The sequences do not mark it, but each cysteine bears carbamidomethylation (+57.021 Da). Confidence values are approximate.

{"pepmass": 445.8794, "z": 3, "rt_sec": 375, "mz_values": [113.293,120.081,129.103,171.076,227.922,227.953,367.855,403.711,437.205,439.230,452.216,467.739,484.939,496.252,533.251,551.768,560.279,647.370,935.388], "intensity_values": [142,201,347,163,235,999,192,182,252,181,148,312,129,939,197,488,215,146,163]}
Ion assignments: 403.71 = y7^2 | 439.23 = y8^2 | 467.74 = y9^2 | 496.25 = y10^2 | 551.77 = y11-NH3^2 | 560.28 = y11^2
Leading candidate: ESQGGATSTEGRR
Est. probability: 0.90
Other contenders: none in contention
Calculated mass: 1334.6175 Da
Precursor mass error: -0.8 ppm
Explained intensity: 41%
Bond coverage: 5 of 12
From protein: Spartin (Spart, Q8R1X6)
Position in protein: 641-653
Protein's organism: Mus musculus
Precursor neutral mass: 1334.616 Da

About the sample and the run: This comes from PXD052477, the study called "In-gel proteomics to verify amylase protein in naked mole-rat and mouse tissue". Species listed for the study: Mus musculus and Heterocephalus glaber. Conditions of this sample: extract: in-gel tryptic digest. Protein cleavage by trypsin. For these measurements the instrument was Orbitrap Exploris 480 and fragmentation was done by HCD.